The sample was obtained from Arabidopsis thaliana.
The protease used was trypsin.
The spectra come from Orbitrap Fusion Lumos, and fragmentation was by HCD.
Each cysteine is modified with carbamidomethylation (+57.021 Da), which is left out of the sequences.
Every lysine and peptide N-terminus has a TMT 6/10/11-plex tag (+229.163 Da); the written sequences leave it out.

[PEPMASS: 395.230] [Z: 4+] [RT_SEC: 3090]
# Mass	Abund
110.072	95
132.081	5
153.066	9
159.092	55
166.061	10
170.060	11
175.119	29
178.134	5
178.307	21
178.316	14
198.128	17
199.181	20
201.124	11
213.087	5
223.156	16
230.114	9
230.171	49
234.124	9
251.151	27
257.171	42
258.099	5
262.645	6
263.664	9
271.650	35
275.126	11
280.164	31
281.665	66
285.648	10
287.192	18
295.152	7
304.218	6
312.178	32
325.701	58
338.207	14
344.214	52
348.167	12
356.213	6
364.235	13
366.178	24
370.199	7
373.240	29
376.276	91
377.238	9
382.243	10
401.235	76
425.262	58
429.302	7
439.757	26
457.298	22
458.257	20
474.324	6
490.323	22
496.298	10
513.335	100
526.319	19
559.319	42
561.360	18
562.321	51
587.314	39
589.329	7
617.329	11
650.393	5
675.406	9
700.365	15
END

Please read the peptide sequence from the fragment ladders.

Precursor at m/z 395.230 and 4+, hence neutral mass 1576.891 Da.

Series: y; read from: C-terminus; start: water plus a proton (19.018):
y1 376.276: +357.258 = K(+229.16)
y2 513.335: +137.059 = H
y3 650.393: +137.058 = H
Taking the last y ion from MH+ leaves 927.51 = unidentified residues

The b ions, taken from the N-terminus, build up from a proton (1.007):
b1 287.192: +286.185 = G with the terminal +229.16
b2 401.235: +114.043 = N
b3 587.314: +186.079 = W

b 587.314 plus y 650.393 differs from the neutral mass plus two protons by 341.20 = unidentified residues

Together the steps give GNW<gap 341.20>HHK, with each open stretch written as its mass.

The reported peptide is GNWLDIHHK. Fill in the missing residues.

- LDI: calculated 341.195, observed 341.20
Whole peptide: calculated 1576.888 Da, measured 1576.891.

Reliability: confident, 99%
Fragment ions: 110.07: imm H, 159.09: imm W, 223.16: int. IH-CO, 230.17: tag ion, 251.15: int. IH, 257.17: y2²⁺, 275.13: int. HH, 287.19: b1, 325.70: y3²⁺, 366.18: int. DIH, 373.24: a2, 376.28: y1, 382.24: y4²⁺, 401.24: b2, 439.76: y5²⁺, 496.30: y6²⁺, 513.34: y2, 559.32: a3, 587.31: b3, 650.39: y3